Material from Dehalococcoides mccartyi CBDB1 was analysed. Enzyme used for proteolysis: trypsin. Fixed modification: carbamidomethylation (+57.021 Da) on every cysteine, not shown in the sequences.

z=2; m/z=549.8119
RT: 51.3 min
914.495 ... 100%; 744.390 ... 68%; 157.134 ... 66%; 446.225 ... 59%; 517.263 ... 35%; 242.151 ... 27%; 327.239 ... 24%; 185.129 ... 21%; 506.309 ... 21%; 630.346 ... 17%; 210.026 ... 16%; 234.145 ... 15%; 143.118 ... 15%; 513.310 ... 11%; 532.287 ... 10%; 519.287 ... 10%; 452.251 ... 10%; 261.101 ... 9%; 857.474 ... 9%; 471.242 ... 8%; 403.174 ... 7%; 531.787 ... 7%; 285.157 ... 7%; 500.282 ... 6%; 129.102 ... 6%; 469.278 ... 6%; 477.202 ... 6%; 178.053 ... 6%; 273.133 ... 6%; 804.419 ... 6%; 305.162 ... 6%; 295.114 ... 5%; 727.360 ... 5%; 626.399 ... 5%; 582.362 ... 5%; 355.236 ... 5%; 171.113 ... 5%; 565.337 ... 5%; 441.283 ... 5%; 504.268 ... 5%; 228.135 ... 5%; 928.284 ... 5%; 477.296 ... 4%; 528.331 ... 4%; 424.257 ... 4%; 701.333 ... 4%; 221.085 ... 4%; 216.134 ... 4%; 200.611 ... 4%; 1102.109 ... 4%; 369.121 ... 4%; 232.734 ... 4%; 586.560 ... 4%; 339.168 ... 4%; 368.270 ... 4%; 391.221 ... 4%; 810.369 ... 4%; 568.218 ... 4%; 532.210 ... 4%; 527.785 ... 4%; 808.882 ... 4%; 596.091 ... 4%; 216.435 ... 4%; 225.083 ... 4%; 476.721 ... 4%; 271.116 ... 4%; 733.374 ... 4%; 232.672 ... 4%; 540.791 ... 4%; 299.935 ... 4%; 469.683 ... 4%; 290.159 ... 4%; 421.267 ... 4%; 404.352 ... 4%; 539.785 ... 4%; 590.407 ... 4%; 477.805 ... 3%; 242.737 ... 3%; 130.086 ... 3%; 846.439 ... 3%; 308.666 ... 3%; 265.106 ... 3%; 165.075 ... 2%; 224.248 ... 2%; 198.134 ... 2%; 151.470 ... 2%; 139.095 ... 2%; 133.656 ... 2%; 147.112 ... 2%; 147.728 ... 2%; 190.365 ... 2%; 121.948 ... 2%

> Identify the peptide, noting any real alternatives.
1) AIGINLAPDSK | 99%

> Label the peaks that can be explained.
129.10 is y1-H2O, 130.09 is y1-NH3, 143.12 is int. IG-CO, 147.11 is y1, 157.13 is a2, 171.11 is int. IG, 185.13 is b2, 216.13 is y2-H2O, 228.14 is int. IN, 234.15 is y2, 242.15 is b3, 285.16 is int. GIN, 327.24 is a4, 355.24 is b4, 441.28 is a5, 446.23 is y4, 452.25 is b5-NH3, 469.28 is b5, 517.26 is y5, 565.34 is b6-NH3, 582.36 is b6, 630.35 is y6, 727.36 is y7-NH3, 744.39 is y7, 857.47 is y8, 914.50 is y9

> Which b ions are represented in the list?
b2, b3, b4, b5 and b6.

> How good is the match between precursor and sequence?
Error in ppm: +1.1 (calculated m/z 549.8113).

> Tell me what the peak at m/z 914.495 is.
The identity of the m/z 914.495 peak is y9: the last 9 residues (GINLAPDSK), charge 1+.

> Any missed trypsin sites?
No.